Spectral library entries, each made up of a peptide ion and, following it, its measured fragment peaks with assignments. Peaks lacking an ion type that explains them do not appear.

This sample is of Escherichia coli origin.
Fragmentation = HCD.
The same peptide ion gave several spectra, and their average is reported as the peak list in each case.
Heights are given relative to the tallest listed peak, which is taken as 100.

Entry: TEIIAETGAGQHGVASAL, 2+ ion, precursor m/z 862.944
231.10: 100.0 = b2
344.18: 61.8 = b3
1268.62: 25.4 = y14
203.10: 21.4 = a2
1068.54: 17.5 = y12
967.50: 15.1 = y11
1197.58: 12.0 = y13
199.18: 9.9 = internal II-CO
1381.71: 9.7 = y15
654.36: 9.5 = y7
457.27: 9.2 = b4
415.22: 8.5 = internal IAET
839.43: 7.1 = y9
185.13: 7.0 = y2-H2O
227.18: 6.9 = internal II
203.14: 6.4 = y2
1364.68: 5.0 = b14
1179.57: 4.9 = y13-H2O
Conf.: 0.99